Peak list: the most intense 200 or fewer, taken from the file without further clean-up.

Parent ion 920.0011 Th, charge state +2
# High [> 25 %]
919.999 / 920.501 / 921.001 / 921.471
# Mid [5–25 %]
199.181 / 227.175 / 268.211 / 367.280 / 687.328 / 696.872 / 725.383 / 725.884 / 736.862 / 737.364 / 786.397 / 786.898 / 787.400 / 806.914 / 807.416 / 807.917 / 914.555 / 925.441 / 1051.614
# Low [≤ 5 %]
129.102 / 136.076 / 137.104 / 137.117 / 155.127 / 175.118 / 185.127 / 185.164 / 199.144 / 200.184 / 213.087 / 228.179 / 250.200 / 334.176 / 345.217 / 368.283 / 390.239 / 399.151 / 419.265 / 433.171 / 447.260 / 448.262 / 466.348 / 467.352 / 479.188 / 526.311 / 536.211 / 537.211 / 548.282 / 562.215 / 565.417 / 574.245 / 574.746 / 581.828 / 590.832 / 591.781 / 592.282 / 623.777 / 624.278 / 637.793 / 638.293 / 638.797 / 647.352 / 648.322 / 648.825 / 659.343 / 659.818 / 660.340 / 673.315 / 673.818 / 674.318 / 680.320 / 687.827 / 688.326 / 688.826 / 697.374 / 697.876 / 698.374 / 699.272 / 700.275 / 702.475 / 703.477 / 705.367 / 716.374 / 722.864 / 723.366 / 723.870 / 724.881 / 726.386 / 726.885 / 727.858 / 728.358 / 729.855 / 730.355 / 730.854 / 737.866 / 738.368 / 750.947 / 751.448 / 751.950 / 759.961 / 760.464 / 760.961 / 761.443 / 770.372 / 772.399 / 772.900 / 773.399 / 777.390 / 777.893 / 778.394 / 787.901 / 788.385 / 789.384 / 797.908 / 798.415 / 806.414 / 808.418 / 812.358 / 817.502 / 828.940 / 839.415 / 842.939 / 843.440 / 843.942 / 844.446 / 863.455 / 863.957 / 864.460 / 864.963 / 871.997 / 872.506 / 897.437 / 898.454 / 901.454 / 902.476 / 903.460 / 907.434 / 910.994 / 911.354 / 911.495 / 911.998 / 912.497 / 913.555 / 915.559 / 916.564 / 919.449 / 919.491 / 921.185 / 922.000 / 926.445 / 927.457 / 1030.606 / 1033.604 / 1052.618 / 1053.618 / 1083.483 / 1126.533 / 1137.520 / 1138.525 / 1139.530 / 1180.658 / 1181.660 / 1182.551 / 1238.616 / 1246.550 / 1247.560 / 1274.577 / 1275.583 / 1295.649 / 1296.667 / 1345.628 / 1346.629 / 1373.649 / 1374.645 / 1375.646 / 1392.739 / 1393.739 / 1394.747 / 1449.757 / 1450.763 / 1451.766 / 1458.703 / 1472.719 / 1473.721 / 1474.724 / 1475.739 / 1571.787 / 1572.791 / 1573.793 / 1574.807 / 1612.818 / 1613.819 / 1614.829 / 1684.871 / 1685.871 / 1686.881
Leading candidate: LLYGPDEHPDHVVVIK[Label:13C(6)15N(2)], 99%
Monoisotopic mass: 1837.9818 Da | Error: +3.2 ppm | Explained intensity: 77% | Source protein: Inositol-3-phosphate synthase (Inos, O97477) | Protein positions: 373-388 | Taxon: Drosophila melanogaster | Observed mass: 1837.988 Da | Order not shown by the fragments: P5-D6
Fragment ions:
136.076 imm Y
137.117 y1-H2O
155.127 y1
199.144 int. VV
199.181 a2
200.184 a2 13C
213.087 int. PD
227.175 b2
228.179 b2 13C
250.200 y2-H2O
268.211 y2
334.176 int. LYG
367.280 y3
368.283 y3 13C
390.239 b3
399.151 int. GPDE
419.265 a4
433.171 int. YGPD
447.260 b4
448.262 b4 13C
466.348 y4
467.352 y4 13C
479.188 int. PDEH
526.311 y9++
548.282 int. PDHVV
565.417 y5
581.828 y10-H2O++
590.832 y10++
637.793 b11++
638.293 b11++ 13C
638.797 b11++ 13C2
647.352 int. PDHVVV
659.343 b6
687.328 b12++
687.827 b12++ 13C
688.326 b12++ 13C2
688.826 b12++ 13C3
696.872 y12++
697.374 y12++ 13C
697.876 y12++ 13C2
698.374 y12++ 13C3
702.475 y6
703.477 y6 13C
716.374 y13-H2O++
725.383 y13++
725.884 y13++ 13C
726.386 y13++ 13C2
726.885 y13++ 13C3
727.858 b13-H2O++
728.358 b13-H2O++ 13C
736.862 b13++
737.364 b13++ 13C
737.866 b13++ 13C2
738.368 b13++ 13C3
770.372 b7-H2O
777.390 b14-H2O++
777.893 b14-H2O++ 13C
778.394 b14-H2O++ 13C2
786.397 b14++
786.898 b14++ 13C
787.400 b14++ 13C2
787.901 b14++ 13C3
788.385 b7
789.384 b7 13C
797.908 y14-H2O++
798.415 y14-H2O++ 13C
806.914 y14++
807.416 y14++ 13C
807.917 y14++ 13C2
808.418 y14++ 13C3
817.502 y7
842.939 b15++
843.440 b15++ 13C
843.942 b15++ 13C2
844.446 b15++ 13C3
863.455 y15++
863.957 y15++ 13C
864.460 y15++ 13C2
864.963 y15++ 13C3
907.434 b8-H2O
910.994 precursor-H2O++
911.495 precursor-H2O++ 13C
911.998 precursor-H2O++ 13C2
912.497 precursor-H2O++ 13C3
914.555 y8
915.559 y8 13C
916.564 y8 13C2
919.999 precursor++
920.501 precursor++ 13C
921.001 precursor++ 13C2
925.441 b8
926.445 b8 13C
927.457 b8 13C2
1033.604 y9-H2O
1051.614 y9
1052.618 y9 13C
1053.618 y9 13C2
1137.520 b10
1138.525 b10 13C
1139.530 b10 13C2
1180.658 y10
1181.660 y10 13C
1274.577 b11
1275.583 b11 13C
1373.649 b12
1374.645 b12 13C
1375.646 b12 13C2
1392.739 y12
1393.739 y12 13C
1394.747 y12 13C2
1449.757 y13
1450.763 y13 13C
1451.766 y13 13C2
1472.719 b13
1473.721 b13 13C
1474.724 b13 13C2
1475.739 b13 13C3
1571.787 b14
1572.791 b14 13C
1573.793 b14 13C2
1574.807 b14 13C3
1612.818 y14
1613.819 y14 13C
1614.829 y14 13C2
1684.871 b15
1685.871 b15 13C
1686.881 b15 13C2

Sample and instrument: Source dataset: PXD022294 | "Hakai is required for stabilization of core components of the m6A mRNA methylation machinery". Species of origin: Drosophila melanogaster. Recorded for this sample: strain: S2R+; material: cells; silac mix: Hakai knockdown (heavy) vs lacZ control knockdown (light), forward. Proteins were cut into peptides with trypsin. Spectra from Q Exactive Plus, fragmentation method HCD.